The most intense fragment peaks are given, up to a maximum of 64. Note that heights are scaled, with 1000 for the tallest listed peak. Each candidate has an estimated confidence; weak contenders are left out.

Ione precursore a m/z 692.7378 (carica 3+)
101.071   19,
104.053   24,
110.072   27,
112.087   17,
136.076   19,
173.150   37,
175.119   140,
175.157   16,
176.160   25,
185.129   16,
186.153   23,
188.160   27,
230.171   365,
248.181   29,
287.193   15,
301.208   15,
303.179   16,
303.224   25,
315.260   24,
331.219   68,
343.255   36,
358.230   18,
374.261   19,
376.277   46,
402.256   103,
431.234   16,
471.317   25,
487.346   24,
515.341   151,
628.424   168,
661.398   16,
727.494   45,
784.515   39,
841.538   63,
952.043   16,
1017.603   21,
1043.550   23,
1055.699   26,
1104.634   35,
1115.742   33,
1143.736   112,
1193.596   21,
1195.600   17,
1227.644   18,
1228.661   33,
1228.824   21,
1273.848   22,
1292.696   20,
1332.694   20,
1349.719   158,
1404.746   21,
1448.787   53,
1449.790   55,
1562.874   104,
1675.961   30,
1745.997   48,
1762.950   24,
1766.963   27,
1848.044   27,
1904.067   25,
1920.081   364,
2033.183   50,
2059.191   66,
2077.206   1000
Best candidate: [+229.1629]-TAILVGGMSTQK[+229.1629]QQR 99%
Molecular formula: C83[13C]8H160N24[15N]2O26S
Theoretical neutral mass: 2075.1927 Da
Bond coverage: 12 of 14
From protein: ATP-dependent RNA helicase DDX24 (DDX24, Q9GZR7)
Species: Homo sapiens
Peak identities: 230.171 cleaved tag, 628.424 b4, 1349.719 y10, 515.341 b3, 175.119 y1, 402.256 b2, 331.219 b1, 841.538 b7, 1449.790 y11 13C, 1448.787 y11, 1745.997 y14, 727.494 b5, 784.515 b6, 1104.634 y7, 303.224 a1, 104.053 imm(M), 487.346 a3, 1017.603 y6, 1292.696 y9, 1332.694 y10-NH3, 374.261 a2, 101.071 imm(Q), 112.087 imm(R-NH3), 431.234 y3, 303.179 y2

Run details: Sample species: Homo sapiens. Cleavage enzyme: trypsin. Acquired on Q Exactive HF-X. Where isotope peaks gave a fragment's charge, it was converted to its singly charged m/z.